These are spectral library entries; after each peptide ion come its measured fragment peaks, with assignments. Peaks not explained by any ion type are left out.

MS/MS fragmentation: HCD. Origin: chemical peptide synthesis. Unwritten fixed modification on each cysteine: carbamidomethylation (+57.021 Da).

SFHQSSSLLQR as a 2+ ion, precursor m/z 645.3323
-----
110.071/8 (immonium H)
175.118/4 (y1)
207.112/3 (a2)
235.107/2 (b2)
266.124/6 (internal-HQ)
285.133/2 (internal-FH)
303.176/3 (y2)
354.156/10 (b3-H2O)
372.166/24 (b3)
416.257/3 (y3)
459.753/2 (y8^2+)
500.225/12 (b4)
519.280/4 (y9-H2O^2+)
519.773/2 (y9-NH3^2+)
528.283/100 (y9^2+)
587.253/4 (b5)
601.816/5 (y10^2+)
616.383/4 (y5)
636.330/11 (p-H2O^2+)
636.820/19 (p-NH3^2+)
703.413/10 (y6)
790.441/35 (y7)
874.405/1 (b8)
900.481/2 (y8-H2O)
901.479/3 (y8-NH3)
918.499/41 (y8)
987.480/2 (b9)
1055.559/6 (y9)
1115.545/2 (b10)
-----
Confidence: 0.99

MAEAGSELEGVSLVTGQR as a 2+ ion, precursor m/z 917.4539
-----
175.089/21 (a2)
175.118/9 (y1)
201.086/14 (internal-AE)
203.085/36 (b2)
332.128/38 (b3)
360.197/10 (y3)
403.163/9 (b4)
461.249/32 (y4)
560.317/16 (y5)
673.394/10 (y6)
760.433/73 (y7)
859.503/19 (y8)
1045.558/100 (y10)
1158.658/68 (y11)
1287.688/38 (y12)
1374.721/34 (y13)
1431.738/63 (y14)
1502.775/29 (y15)
-----
Confidence: 0.99

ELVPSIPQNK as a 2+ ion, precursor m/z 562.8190
-----
129.102/3 (y1-H2O)
147.113/2 (y1)
157.097/3 (internal-PS-CO)
167.081/6 (internal-PS-H2O)
185.092/10 (internal-PS)
197.128/10 (internal-VP)
198.123/2 (internal-PQ-CO)
215.139/66 (a2)
225.123/13 (b2-H2O)
226.118/14 (internal-PQ)
243.133/59 (b2)
261.157/22 (y2)
280.165/7 (internal-PSI-H2O)
298.177/4 (internal-PSI)
324.191/2 (b3-H2O)
340.161/9 (internal-PQN)
342.200/2 (b3)
372.186/4 (y3-NH3)
389.215/2 (y3)
392.222/16 (y7^2+)
468.257/6 (y4-H2O)
469.240/10 (y4-NH3)
486.267/100 (y4)
523.290/2 (internal-PSIPQ)
599.352/9 (y5)
686.383/11 (y6)
765.428/3 (y7-H2O)
766.416/2 (y7-NH3)
783.435/36 (y7)
882.498/2 (y8)
-----
Confidence: 0.99